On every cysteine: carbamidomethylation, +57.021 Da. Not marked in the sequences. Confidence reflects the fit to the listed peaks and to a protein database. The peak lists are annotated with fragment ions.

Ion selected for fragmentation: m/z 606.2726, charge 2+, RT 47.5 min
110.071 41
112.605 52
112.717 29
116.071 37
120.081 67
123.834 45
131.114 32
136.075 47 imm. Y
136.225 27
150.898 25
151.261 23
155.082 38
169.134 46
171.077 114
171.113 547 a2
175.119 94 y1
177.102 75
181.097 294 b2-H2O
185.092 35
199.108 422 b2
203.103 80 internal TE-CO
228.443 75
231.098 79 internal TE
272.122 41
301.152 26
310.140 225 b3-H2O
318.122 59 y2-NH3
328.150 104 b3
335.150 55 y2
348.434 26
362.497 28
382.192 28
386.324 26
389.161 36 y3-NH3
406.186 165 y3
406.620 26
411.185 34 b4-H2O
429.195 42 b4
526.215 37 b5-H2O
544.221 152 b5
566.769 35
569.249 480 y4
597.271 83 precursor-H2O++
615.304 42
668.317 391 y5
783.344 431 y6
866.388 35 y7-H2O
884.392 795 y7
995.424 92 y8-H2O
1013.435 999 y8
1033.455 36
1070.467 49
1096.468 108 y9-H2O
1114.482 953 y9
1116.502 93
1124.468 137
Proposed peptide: PTETDVYACR
P(correct): 99%
Also possible: none found
Modified residues: only the fixed ones
Molecular formula: C50H78N14O19S
Precursor mass error: +1.5 ppm
Cleavages seen: 9 of 9
Protein match: Beta-2-microglobulin (B2m, P07151)
Species: Rattus norvegicus
Specificity: one end was not made by the enzyme
Order taken from the database: none

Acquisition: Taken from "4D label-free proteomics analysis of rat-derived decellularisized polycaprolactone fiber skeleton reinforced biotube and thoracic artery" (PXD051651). Organism of origin: Rattus norvegicus. The study profiles the proteins in two decellularized rat-derived scaffolds to judge their capacity to induce vascular regeneration as vascular grafts. It compares a decellularized polycaprolactone fiber skeleton reinforced biotube with decellularized thoracic artery using label-free proteomics. The sample: material: decellularized polycaprolactone fiber reinforced biotube. Cleaved with trypsin. Fragment spectra were generated by HCD and measured on Orbitrap Fusion.